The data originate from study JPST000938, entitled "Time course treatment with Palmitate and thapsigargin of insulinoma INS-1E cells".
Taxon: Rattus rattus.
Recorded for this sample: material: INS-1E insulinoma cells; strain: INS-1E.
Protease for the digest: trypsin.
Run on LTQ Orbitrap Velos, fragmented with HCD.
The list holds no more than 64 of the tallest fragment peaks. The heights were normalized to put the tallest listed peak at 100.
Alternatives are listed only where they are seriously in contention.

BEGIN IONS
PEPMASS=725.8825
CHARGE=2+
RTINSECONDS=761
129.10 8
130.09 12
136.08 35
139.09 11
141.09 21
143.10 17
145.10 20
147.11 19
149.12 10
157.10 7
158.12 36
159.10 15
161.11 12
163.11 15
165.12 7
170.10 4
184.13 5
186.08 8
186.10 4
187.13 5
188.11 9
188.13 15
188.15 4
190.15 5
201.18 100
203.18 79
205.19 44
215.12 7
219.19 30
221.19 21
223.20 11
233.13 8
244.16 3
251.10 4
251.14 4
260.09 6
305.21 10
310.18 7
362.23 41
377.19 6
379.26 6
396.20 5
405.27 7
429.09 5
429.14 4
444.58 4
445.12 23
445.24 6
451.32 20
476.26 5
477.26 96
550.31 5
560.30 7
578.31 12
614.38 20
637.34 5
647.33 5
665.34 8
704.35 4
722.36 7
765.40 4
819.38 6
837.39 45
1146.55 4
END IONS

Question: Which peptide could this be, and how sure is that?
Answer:
1. [+304.2054]-GDTSGDYK[+304.2054] (firm)

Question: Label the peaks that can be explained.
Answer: y1 = 451.32 | y2 = 614.38 | b1 = 362.23 | b2 = 477.26 | b3 = 578.31 | b4 = 665.34 | b5 = 722.36 | b6 = 837.39 | b3-H2O = 560.30 | b4-H2O = 647.33 | b5-H2O = 704.35 | b6-H2O = 819.38 | a3 = 550.31 | a4 = 637.34 | int(SGD) = 260.09 | Imm-Y = 136.08 | intact tag = 305.21

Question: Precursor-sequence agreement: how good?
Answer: The m/z should be 725.8853 in theory, so the error is -3.9 ppm.

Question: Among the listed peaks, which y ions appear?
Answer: y1 and y2.

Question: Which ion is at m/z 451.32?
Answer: The peak at m/z 451.32 comes from y1, that is, the last residue (K), charge 1+.